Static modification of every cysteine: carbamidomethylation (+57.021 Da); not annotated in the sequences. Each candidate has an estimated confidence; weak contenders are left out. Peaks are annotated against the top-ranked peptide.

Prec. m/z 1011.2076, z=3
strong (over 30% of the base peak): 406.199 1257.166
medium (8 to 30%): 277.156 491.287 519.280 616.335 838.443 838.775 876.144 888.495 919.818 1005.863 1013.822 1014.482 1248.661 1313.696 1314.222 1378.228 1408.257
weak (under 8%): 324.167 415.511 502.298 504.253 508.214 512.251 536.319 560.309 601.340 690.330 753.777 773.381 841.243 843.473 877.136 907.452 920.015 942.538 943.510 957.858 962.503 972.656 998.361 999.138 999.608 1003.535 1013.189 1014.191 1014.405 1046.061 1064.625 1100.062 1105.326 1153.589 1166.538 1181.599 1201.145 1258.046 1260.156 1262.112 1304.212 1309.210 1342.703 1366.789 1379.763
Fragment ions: 942.538 -> y10; 1257.166 -> y25(2+); 1313.696 -> y26(2+) +L; 876.144 -> y26(3+); 1378.228 -> y27(2+) +E; 277.156 -> b2 +YI; 406.199 -> b3 +E; 519.280 -> b4 +L; 616.335 -> b5 +P; 907.452 -> b8 +FGS; 1248.661 -> y25-NH3(2+); 491.287 -> a4
Proposed sequence: YIELPFGSEEALKEAVANKGPVSVGIDAK
Match probability: 60%
Also possible: n/a
Neutral mass: 3030.601 Da

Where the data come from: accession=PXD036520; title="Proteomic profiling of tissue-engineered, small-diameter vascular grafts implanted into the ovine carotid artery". Sample origin: Ovis aries. Proteomic profiling of biodegradable small-diameter tissue-engineered vascular grafts explanted from the sheep carotid artery after long-term implantation, to find molecular signatures of graft remodelling or failure. Grafts are compared with intact contralateral carotid arteries from the same animals. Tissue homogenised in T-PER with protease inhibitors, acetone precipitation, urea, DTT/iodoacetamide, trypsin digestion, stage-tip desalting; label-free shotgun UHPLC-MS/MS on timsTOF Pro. The peptides result from digestion with trypsin. Run on timsTOF Pro.